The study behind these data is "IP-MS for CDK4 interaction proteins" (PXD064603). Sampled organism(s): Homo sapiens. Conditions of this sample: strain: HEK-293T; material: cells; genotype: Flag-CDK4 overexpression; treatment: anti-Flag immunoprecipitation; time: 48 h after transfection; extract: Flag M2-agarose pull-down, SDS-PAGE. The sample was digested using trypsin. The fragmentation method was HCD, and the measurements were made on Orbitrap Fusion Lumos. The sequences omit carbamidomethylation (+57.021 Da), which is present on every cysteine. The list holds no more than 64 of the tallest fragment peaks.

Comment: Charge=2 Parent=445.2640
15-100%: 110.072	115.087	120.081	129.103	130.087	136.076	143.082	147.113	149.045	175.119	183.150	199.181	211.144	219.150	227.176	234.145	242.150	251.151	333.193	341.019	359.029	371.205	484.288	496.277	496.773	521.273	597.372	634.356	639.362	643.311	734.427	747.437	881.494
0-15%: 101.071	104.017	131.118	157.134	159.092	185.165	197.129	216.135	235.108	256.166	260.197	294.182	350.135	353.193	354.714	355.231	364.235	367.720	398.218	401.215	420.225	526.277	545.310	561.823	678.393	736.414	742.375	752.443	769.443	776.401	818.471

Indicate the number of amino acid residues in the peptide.
Number of residues: 8.

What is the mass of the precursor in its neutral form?
888.513 Da [(m/z − 1.00728) × 2].

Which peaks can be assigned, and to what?
147.11 = y1 +K, 333.19 = y2 +W, 420.23 = y3 +S, 521.27 = y4 +T, 634.36 = y5 +L, 747.44 = y6 +L, 818.47 = y7 +A, 143.08 = b2 +AA, 256.17 = b3 +L, 129.10 = y1-H2O, 130.09 = y1-NH3, 115.09 = a2, 159.09 = immonium W

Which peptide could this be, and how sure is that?
AALLTSWK, 90%

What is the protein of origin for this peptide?
Interferon alpha/beta receptor 1 (IFNAR1, P17181), residues 204 to 211.